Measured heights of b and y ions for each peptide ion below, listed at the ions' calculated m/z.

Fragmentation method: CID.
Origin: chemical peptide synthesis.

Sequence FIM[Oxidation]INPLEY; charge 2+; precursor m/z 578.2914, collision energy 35
182.081 23 y1
261.160 1 b2
311.124 13 y2
408.195 10 b3
424.208 11 y3
521.261 76 y4
521.279 76 b4
635.304 65 y5
635.322 65 b5
732.375 7 b6
748.388 3 y6
845.459 45 b7
895.423 2 y7
974.502 100 b8
1008.507 1 y8

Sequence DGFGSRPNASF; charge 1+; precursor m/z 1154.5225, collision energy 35
377.146 1 b4
438.198 1 y4
464.178 1 b5
535.251 2 y5
620.279 4 b6
691.352 1 y6
717.331 1 b7
778.384 1 y7
831.374 1 b8
835.406 1 y8
902.411 1 b9
982.474 1 y9
989.444 2 b10
1039.496 100 y10

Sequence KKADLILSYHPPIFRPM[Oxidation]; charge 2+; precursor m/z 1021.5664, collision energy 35
328.234 1 b3
419.207 2 y3
435.276 1 b8²⁺
443.261 3 b4
556.345 3 b5
566.276 2 y4
585.338 1 b10²⁺
587.297 1 y9²⁺
669.429 10 b6
679.360 1 y5
682.390 1 b12²⁺
687.355 1 y11²⁺
776.412 7 y6
782.513 13 b7
800.439 8 y13²⁺
812.466 1 b14²⁺
857.953 4 y14²⁺
869.545 9 b8
873.465 100 y7
890.517 13 b15²⁺
893.471 7 y15²⁺
939.043 7 b16²⁺
957.519 23 y16²⁺
1010.524 18 y8
1032.609 14 b9
1169.668 92 b10
1173.587 14 y9
1260.619 21 y10
1266.720 5 b11
1363.773 1 b12
1373.703 17 y11
1476.857 3 b13
1486.787 5 y12
1599.872 5 y13
1623.926 3 b14
1714.899 1 y14
1780.027 1 b15
1785.936 1 y15
1914.031 1 y16

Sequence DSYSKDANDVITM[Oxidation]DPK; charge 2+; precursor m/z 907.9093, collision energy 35
359.193 1 y3
366.130 1 b3
441.185 1 b8²⁺
453.162 3 b4
506.228 2 y4
548.233 1 b10²⁺
560.271 1 y10²⁺
581.257 4 b5
607.276 11 y5
655.299 1 b12²⁺
681.832 4 y12²⁺
696.284 7 b6
720.360 9 y6
725.348 8 y13²⁺
728.817 1 b13²⁺
767.321 3 b7
786.330 1 b14²⁺
806.880 8 y14²⁺
819.428 14 y7
834.857 5 b15²⁺
850.396 22 y15²⁺
881.364 8 b8
934.455 6 y8
996.391 13 b9
1048.498 8 y9
1095.459 4 b10
1119.535 12 y10
1208.543 10 b11
1234.562 22 y11
1309.591 1 b12
1362.657 2 y12
1449.689 1 y13
1456.626 8 b13
1571.653 100 b14
1612.752 1 y14
1668.706 1 b15

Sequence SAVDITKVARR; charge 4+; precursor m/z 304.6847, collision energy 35
88.063 1 y1²⁺
159.076 7 b2
166.114 1 y2²⁺
175.119 1 y1
201.632 1 y3²⁺
244.161 1 y6³⁺
251.166 1 y4²⁺
258.145 1 b3
281.856 8 y7³⁺
315.214 1 y5²⁺
320.198 3 y8³⁺
331.220 1 y2
347.873 1 b10³⁺
353.221 100 y9³⁺
358.203 1 b7²⁺
365.738 3 y6²⁺
373.172 1 b4
376.900 18 y10³⁺
402.257 1 y3
422.280 9 y7²⁺
443.256 1 b9²⁺
479.793 14 y8²⁺
486.256 1 b5
501.326 1 y4
529.327 1 y9²⁺
629.421 1 y5

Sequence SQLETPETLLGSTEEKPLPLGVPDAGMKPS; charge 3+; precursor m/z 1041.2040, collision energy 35
295.652 1 y6²⁺
329.182 2 b3
331.198 1 y3
353.165 1 y7²⁺
451.226 1 y9²⁺
458.225 3 b4
462.238 1 y4
519.260 1 y5
536.279 1 y11²⁺
559.272 4 b5
584.805 2 y12²⁺
590.297 4 y6
641.347 1 y13²⁺
656.325 1 b6
689.874 1 y14²⁺
705.324 1 y7
753.921 2 y15²⁺
785.368 1 b7
802.376 8 y8
818.442 2 y16²⁺
872.436 1 b16²⁺
882.964 3 y17²⁺
886.415 1 b8
901.445 1 y9
933.487 2 y18²⁺
958.466 3 y10
977.004 5 y19²⁺
977.504 5 b18²⁺
999.499 2 b9
1005.514 18 y20²⁺
1026.031 1 b19²⁺
1062.056 8 y21²⁺
1071.550 1 y11
1112.583 3 b10
1118.598 4 y22²⁺
1160.618 3 b22²⁺
1168.603 8 y12
1169.605 8 b11
1233.643 2 y24²⁺
1256.637 1 b12
1282.170 100 y25²⁺
1302.176 1 b25²⁺
1330.687 1 b26²⁺
1332.694 53 y26²⁺
1357.685 1 b13
1378.740 3 y14
1396.207 2 b27²⁺
1397.215 44 y27²⁺
1453.757 52 y28²⁺
1460.255 2 b28²⁺
1486.727 1 b14
1506.835 1 y15
1508.781 1 b29²⁺
1615.770 1 b15
1635.877 1 y16
1743.865 1 b16
1764.920 1 y17
1865.968 1 y18
1953.000 1 y19
1954.002 1 b18

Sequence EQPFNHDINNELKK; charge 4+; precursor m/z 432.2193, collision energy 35
130.102 26 y3³⁺
138.108 1 y2²⁺
147.113 24 y1
173.116 5 y4³⁺
194.650 2 y3²⁺
249.145 7 y6³⁺
258.108 100 b2
259.171 15 y4²⁺
275.208 11 y2
316.192 8 y5²⁺
325.182 3 y8³⁺
355.161 7 b3
370.868 94 y9³⁺
373.214 2 y6²⁺
377.169 6 b6²⁺
388.292 57 y3
429.756 4 y7²⁺
502.230 4 b4
517.334 25 y4
527.255 77 b13³⁺
532.943 18 y13³⁺
548.246 14 b9²⁺
555.799 26 y9²⁺
605.268 20 b10²⁺
612.820 100 y10²⁺
616.273 13 b5
631.377 31 y5
669.789 11 b11²⁺
686.354 42 y11²⁺
726.331 5 b12²⁺
745.420 33 y6
858.504 6 y7
973.531 1 y8

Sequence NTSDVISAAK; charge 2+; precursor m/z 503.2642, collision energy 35
147.113 1 y1
216.098 34 b2
218.150 2 y2
245.155 1 y5²⁺
289.187 3 y3
303.130 2 b3
376.219 14 y4
395.719 1 y8²⁺
418.157 4 b4
446.243 8 y9²⁺
489.303 16 y5
517.225 4 b5
588.372 8 y6
630.309 6 b6
703.398 21 y7
717.341 2 b7
788.378 1 b8
790.430 100 y8
859.416 4 b9
891.478 2 y9

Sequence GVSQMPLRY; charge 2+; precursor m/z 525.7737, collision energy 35
157.097 2 b2
182.081 6 y1
244.129 3 b3
274.663 1 y4²⁺
338.182 11 y2
340.183 1 y5²⁺
372.188 6 b4
404.213 5 y6²⁺
435.237 30 b8²⁺
447.729 58 y7²⁺
451.266 2 y3
503.228 46 b5
548.319 100 y4
600.281 1 b6
679.360 37 y5
713.365 8 b7
807.418 6 y6
869.466 15 b8
894.450 14 y7

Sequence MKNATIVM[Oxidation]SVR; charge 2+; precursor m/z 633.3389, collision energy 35
260.143 22 b2
274.187 2 y2
304.165 2 y5²⁺
330.181 2 b6²⁺
361.219 8 y3
374.186 14 b3
411.231 1 y7²⁺
445.223 14 b4
453.233 1 b8²⁺
508.255 12 y4
546.270 11 b5
546.283 11 b10²⁺
567.819 21 y10²⁺
607.323 54 y5
659.354 18 b6
720.407 26 y6
758.423 9 b7
821.455 45 y7
892.492 32 y8
905.458 5 b8
992.490 2 b9
1006.535 100 y9
1091.559 7 b10
1134.630 1 y10

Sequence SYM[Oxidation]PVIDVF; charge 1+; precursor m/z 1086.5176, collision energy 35
380.182 2 y3
398.138 2 b3
493.266 1 y4
495.191 1 b4
594.259 11 b5
689.387 44 y6
707.343 26 b6
822.370 12 b7
836.422 10 y7
921.439 100 b8
999.486 1 y8

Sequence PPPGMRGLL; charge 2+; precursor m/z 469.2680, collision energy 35
132.102 1 y1
195.113 3 b2
245.186 1 y2
295.178 1 y5²⁺
302.207 1 y3
318.668 1 b6²⁺
347.179 1 b7²⁺
349.187 1 b4
372.215 39 y7²⁺
403.721 10 b8²⁺
420.742 100 y8²⁺
458.309 1 y4
480.228 1 b5
589.349 1 y5
636.329 1 b6
646.370 3 y6
693.350 1 b7
743.423 31 y7
806.434 2 b8
840.476 4 y8

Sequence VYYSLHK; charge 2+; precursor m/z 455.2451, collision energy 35
147.113 2 y1
242.648 1 y4²⁺
263.139 29 b2
284.172 2 y2
324.179 3 y5²⁺
382.192 1 b6²⁺
397.256 3 y3
405.711 15 y6²⁺
426.202 3 b3
484.288 16 y4
513.234 1 b4
626.318 1 b5
647.351 100 y5
763.377 7 b6
810.414 18 y6

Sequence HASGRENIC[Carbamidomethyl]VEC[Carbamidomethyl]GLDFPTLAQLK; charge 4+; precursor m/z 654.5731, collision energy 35
209.103 1 b2
213.438 1 b6³⁺
230.150 1 y4²⁺
251.453 1 b7³⁺
255.133 1 b5²⁺
260.197 1 y2
289.147 1 b8³⁺
296.135 1 b3
337.216 1 y6²⁺
353.157 1 b4
375.514 1 b10³⁺
376.675 4 b7²⁺
385.742 27 y7²⁺
388.255 4 y3
418.528 2 b11³⁺
433.217 4 b8²⁺
459.276 20 y8²⁺
459.293 20 y4
471.871 2 b12³⁺
490.879 5 b13³⁺
509.258 1 b5
513.233 4 b9²⁺
516.790 4 y9²⁺
528.573 16 b14³⁺
562.767 8 b10²⁺
566.916 16 b15³⁺
572.377 5 y5
573.332 2 y10²⁺
601.843 2 y11²⁺
615.938 15 b16³⁺
627.288 24 b11²⁺
638.300 3 b6
648.289 1 b17³⁺
673.424 7 y6
681.858 2 y12²⁺
681.972 2 b18³⁺
707.304 10 b12²⁺
719.667 3 b19³⁺
735.814 38 b13²⁺
743.346 11 b20³⁺
746.379 2 y13²⁺
752.343 10 b7
755.045 2 y19³⁺
770.477 56 y7
786.032 5 b21³⁺
792.356 20 b14²⁺
795.913 3 y14²⁺
823.727 8 b22³⁺
826.742 1 y22³⁺
849.870 100 b15²⁺
865.427 1 b8
875.929 1 y15²⁺
917.545 8 y8
923.404 40 b16²⁺
932.471 1 y16²⁺
989.492 1 y17²⁺
1022.454 1 b18²⁺
1032.572 8 y9
1078.996 1 b19²⁺
1114.515 1 b20²⁺
1124.527 1 b10
1132.064 1 y19²⁺
1145.656 1 y10
1160.575 1 y20²⁺
1178.544 1 b21²⁺
1491.751 1 y13